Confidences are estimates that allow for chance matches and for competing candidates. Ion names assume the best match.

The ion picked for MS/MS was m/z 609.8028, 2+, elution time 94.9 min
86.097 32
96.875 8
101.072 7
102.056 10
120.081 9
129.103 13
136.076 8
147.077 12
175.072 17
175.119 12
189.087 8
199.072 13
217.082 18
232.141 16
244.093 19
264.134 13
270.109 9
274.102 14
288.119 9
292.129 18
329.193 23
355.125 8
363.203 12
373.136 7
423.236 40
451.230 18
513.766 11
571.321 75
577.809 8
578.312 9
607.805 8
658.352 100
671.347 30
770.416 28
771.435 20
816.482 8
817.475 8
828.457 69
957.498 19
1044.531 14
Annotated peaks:
ion	m/z
immonium L/I	86.097
immonium E	102.056
a2+	147.077
b2+	175.072
y1+	175.119
int(SE-CO)	189.087
int(SE-H2O)	199.072
int(SE)	217.082
y2+	232.141
b3-H2O+	244.093
int(SEG)	274.102
b4-H2O+	373.136
y10-H2O++	513.766
y5+	571.321
y6+	658.352
y7+	771.435
y8+	828.457
y9+	957.498
y10+	1044.531
Peptide call: SSSEGLSPLEGR, very high
Chemical formula: C49H83N15O21
Error: +1.8 ppm
Matched intensity: 62%
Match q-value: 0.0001

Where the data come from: Sample conditions: organism: Synechococcus; treatment: cyanophage infection. Protein cleavage by trypsin. Acquired on Q Exactive with HCD.